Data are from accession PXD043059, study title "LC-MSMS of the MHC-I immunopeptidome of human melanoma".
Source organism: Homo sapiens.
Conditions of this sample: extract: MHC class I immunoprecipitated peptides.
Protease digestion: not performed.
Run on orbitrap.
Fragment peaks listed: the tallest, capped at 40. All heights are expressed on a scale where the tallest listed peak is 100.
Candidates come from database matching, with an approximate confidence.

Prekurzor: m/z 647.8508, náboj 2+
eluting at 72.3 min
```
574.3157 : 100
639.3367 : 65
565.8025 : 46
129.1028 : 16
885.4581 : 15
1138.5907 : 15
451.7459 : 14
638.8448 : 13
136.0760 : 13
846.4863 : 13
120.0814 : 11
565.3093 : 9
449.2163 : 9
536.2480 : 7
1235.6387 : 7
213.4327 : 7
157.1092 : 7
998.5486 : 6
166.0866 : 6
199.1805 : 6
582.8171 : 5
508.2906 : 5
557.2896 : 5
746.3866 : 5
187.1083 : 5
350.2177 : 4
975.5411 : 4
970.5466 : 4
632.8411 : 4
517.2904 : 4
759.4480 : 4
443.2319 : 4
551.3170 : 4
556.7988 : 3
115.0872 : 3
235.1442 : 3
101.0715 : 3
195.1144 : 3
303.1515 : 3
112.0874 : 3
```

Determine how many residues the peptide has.
It contains 10 residues.

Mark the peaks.
ion	m/z
R-NH3 immonium	112.0874
F immonium	120.0814
Y immonium	136.0760
y1	166.0866
b7-NH3 2+	443.2319
b3	449.2163
b7 2+	451.7459
b8 2+	508.2906
b4	536.2480
b9-NH3 2+	556.7988
b9 2+	565.3093
prec-H2O 2+	638.8448
prec-NH3 2+	639.3367
b6	746.3866
y6	759.4480
y7	846.4863
b7-NH3	885.4581
b8-NH3	998.5486
y9	1138.5907

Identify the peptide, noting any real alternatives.
RYESPLRINF (almost certain)

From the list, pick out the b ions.
b3, b4, b6, b7, b8 and b9.

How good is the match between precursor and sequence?
We calculate m/z 647.8488, so the error is +3.1 ppm.

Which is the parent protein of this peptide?
Coiled-coil and C2 domain-containing protein 2A (CC2D2A, Q9P2K1), residues 1445 to 1454.